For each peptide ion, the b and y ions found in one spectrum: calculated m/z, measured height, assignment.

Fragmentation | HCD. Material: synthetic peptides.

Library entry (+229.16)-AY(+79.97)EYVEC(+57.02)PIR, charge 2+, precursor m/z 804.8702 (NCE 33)
```
mz = 545.286 intensity = 999 annotation = y4
mz = 1064.454 intensity = 829 annotation = b6
mz = 175.119 intensity = 659 annotation = y1
mz = 935.411 intensity = 529 annotation = b5
mz = 773.397 intensity = 440 annotation = y6
mz = 385.256 intensity = 420 annotation = y3
mz = 836.343 intensity = 400 annotation = b4
mz = 301.207 intensity = 340 annotation = b1
mz = 1224.485 intensity = 320 annotation = b7
mz = 673.280 intensity = 310 annotation = b3
mz = 674.329 intensity = 310 annotation = y5
mz = 936.461 intensity = 310 annotation = y7
mz = 1308.533 intensity = 190 annotation = y9
mz = 1434.621 intensity = 170 annotation = b9
mz = 544.237 intensity = 120 annotation = b2
```

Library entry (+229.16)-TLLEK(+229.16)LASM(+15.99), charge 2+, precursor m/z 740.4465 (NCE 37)
```
mz = 614.407 intensity = 999 annotation = b7(2+)
mz = 578.889 intensity = 779 annotation = b6(2+)
mz = 686.429 intensity = 769 annotation = b4
mz = 522.347 intensity = 649 annotation = b5(2+)
mz = 657.924 intensity = 500 annotation = b8(2+)
mz = 331.218 intensity = 430 annotation = b1
mz = 444.302 intensity = 430 annotation = b2
mz = 557.386 intensity = 380 annotation = b3
mz = 923.507 intensity = 70 annotation = y6
mz = 794.464 intensity = 60 annotation = y5
mz = 1043.687 intensity = 60 annotation = b5
mz = 1149.675 intensity = 60 annotation = y8
mz = 166.053 intensity = 50 annotation = y1
mz = 253.085 intensity = 50 annotation = y2
mz = 1036.591 intensity = 50 annotation = y7
mz = 1227.808 intensity = 30 annotation = b7
```

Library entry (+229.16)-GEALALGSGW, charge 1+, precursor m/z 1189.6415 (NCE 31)
```
mz = 671.393 intensity = 999 annotation = b5
mz = 600.355 intensity = 679 annotation = b4
mz = 784.477 intensity = 509 annotation = b6
mz = 487.271 intensity = 360 annotation = b3
mz = 841.498 intensity = 280 annotation = b7
mz = 928.530 intensity = 190 annotation = b8
mz = 416.234 intensity = 170 annotation = b2
mz = 985.552 intensity = 110 annotation = b9
mz = 287.192 intensity = 30 annotation = b1
mz = 519.256 intensity = 20 annotation = y5
mz = 262.119 intensity = 10 annotation = y2
mz = 590.293 intensity = 10 annotation = y6
```

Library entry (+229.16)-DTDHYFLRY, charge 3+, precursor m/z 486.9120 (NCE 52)
```
mz = 561.272 intensity = 999 annotation = b3
mz = 345.197 intensity = 500 annotation = b1
mz = 598.335 intensity = 290 annotation = y4
mz = 446.245 intensity = 240 annotation = b2
mz = 451.266 intensity = 60 annotation = y3
mz = 338.182 intensity = 50 annotation = y2
mz = 698.331 intensity = 40 annotation = b4
mz = 761.398 intensity = 40 annotation = y5
mz = 182.081 intensity = 30 annotation = y1
mz = 349.669 intensity = 30 annotation = b4(2+)
```

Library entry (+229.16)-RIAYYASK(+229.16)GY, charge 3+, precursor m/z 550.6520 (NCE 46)
```
mz = 683.393 intensity = 999 annotation = y4
mz = 386.271 intensity = 929 annotation = b1
mz = 754.430 intensity = 839 annotation = y5
mz = 733.456 intensity = 759 annotation = b4
mz = 193.639 intensity = 749 annotation = b1(2+)
mz = 570.393 intensity = 539 annotation = b3
mz = 182.081 intensity = 529 annotation = y1
mz = 596.361 intensity = 519 annotation = y3
mz = 448.763 intensity = 430 annotation = b5(2+)
mz = 896.519 intensity = 430 annotation = b5
mz = 367.232 intensity = 410 annotation = b4(2+)
mz = 285.700 intensity = 360 annotation = b3(2+)
mz = 1054.588 intensity = 270 annotation = b7
mz = 917.493 intensity = 250 annotation = y6
mz = 484.282 intensity = 190 annotation = b6(2+)
mz = 499.355 intensity = 170 annotation = b2
mz = 967.556 intensity = 160 annotation = b6
mz = 239.103 intensity = 150 annotation = y2
mz = 527.798 intensity = 50 annotation = b7(2+)
mz = 1080.556 intensity = 50 annotation = y7
```

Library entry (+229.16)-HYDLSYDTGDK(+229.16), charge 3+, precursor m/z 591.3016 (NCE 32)
```
mz = 548.324 intensity = 999 annotation = y3
mz = 376.276 intensity = 899 annotation = y1
mz = 323.163 intensity = 699 annotation = b3(2+)
mz = 645.319 intensity = 699 annotation = b3
mz = 649.372 intensity = 599 annotation = y4
mz = 764.399 intensity = 599 annotation = y5
mz = 845.435 intensity = 500 annotation = b5
mz = 423.221 intensity = 400 annotation = b5(2+)
mz = 491.303 intensity = 400 annotation = y2
mz = 379.705 intensity = 300 annotation = b4(2+)
mz = 562.267 intensity = 300 annotation = b7(2+)
mz = 758.403 intensity = 300 annotation = b4
mz = 367.229 intensity = 200 annotation = b1
mz = 927.462 intensity = 200 annotation = y6
mz = 1123.526 intensity = 100 annotation = b7
```

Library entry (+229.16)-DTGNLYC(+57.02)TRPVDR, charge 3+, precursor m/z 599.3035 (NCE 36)
```
mz = 175.119 intensity = 999 annotation = y1
mz = 617.309 intensity = 739 annotation = b4
mz = 811.396 intensity = 679 annotation = b12(2+)
mz = 726.357 intensity = 500 annotation = y12(2+)
mz = 730.393 intensity = 460 annotation = b5
mz = 486.267 intensity = 410 annotation = y4
mz = 893.457 intensity = 150 annotation = b6
mz = 345.197 intensity = 140 annotation = b1
mz = 503.266 intensity = 120 annotation = b3
mz = 655.822 intensity = 90 annotation = b9(2+)
mz = 675.833 intensity = 70 annotation = y11(2+)
mz = 446.245 intensity = 50 annotation = b2
mz = 590.301 intensity = 50 annotation = y9(2+)
mz = 753.882 intensity = 50 annotation = b11(2+)
mz = 372.212 intensity = 40 annotation = y6(2+)
mz = 452.227 intensity = 40 annotation = y7(2+)
mz = 243.637 intensity = 30 annotation = y4(2+)
mz = 290.146 intensity = 30 annotation = y2
mz = 389.214 intensity = 30 annotation = y3
mz = 533.759 intensity = 30 annotation = y8(2+)
mz = 647.322 intensity = 30 annotation = y10(2+)
mz = 704.348 intensity = 30 annotation = b10(2+)
mz = 1053.487 intensity = 30 annotation = b7
```

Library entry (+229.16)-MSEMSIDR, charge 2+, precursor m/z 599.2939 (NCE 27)
```
mz = 175.119 intensity = 999 annotation = y1
mz = 1023.469 intensity = 420 annotation = b7
mz = 577.285 intensity = 210 annotation = b3
mz = 621.302 intensity = 160 annotation = y5
mz = 795.358 intensity = 120 annotation = b5
mz = 361.211 intensity = 110 annotation = b1
mz = 837.377 intensity = 110 annotation = y7
mz = 708.326 intensity = 90 annotation = b4
mz = 908.442 intensity = 70 annotation = b6
mz = 448.243 intensity = 30 annotation = b2
mz = 290.146 intensity = 20 annotation = y2
mz = 490.262 intensity = 20 annotation = y4
mz = 750.345 intensity = 20 annotation = y6
mz = 403.230 intensity = 10 annotation = y3
```

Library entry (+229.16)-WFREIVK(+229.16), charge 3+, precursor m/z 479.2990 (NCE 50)
```
mz = 376.276 intensity = 999 annotation = y1
mz = 416.250 intensity = 879 annotation = b1
mz = 475.344 intensity = 589 annotation = y2
mz = 563.318 intensity = 380 annotation = b2
mz = 360.213 intensity = 200 annotation = b3(2+)
mz = 588.428 intensity = 140 annotation = y3
mz = 717.471 intensity = 90 annotation = y4
mz = 424.734 intensity = 60 annotation = b4(2+)
mz = 481.276 intensity = 50 annotation = b5(2+)
mz = 848.462 intensity = 40 annotation = b4
mz = 719.419 intensity = 30 annotation = b3
```